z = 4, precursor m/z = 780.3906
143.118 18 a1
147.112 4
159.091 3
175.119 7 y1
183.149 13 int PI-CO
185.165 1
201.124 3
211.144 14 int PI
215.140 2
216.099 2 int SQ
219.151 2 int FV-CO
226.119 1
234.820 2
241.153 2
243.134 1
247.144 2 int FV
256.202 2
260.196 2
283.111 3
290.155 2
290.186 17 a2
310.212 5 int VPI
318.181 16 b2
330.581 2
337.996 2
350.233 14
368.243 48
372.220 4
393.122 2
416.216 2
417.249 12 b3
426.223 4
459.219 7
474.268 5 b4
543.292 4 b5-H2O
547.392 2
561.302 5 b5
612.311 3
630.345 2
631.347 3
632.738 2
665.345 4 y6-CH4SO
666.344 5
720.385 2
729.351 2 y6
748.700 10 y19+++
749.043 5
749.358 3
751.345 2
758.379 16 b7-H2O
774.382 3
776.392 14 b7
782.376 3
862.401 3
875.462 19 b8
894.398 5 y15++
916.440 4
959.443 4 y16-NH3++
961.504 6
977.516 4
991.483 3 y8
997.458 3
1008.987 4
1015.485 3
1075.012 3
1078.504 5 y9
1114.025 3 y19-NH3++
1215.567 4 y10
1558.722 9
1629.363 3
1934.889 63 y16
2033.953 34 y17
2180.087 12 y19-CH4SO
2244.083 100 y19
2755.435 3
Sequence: [Carbamidomethyl]-IFVGSSQVPIVFENTDLHSYVVM[Oxidation]NHGR
Est. probability: 0.75
Observed mass: 3117.533 Da

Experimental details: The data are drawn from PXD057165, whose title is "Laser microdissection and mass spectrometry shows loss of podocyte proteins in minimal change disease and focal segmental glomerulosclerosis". The material is from Homo sapiens. Sample conditions: material: kidney glomeruli (laser-microdissected, FFPE biopsy); clinical group: control (time zero kidney transplant). Protein digestion was performed with trypsin. What were the spectra measured on? Q Exactive.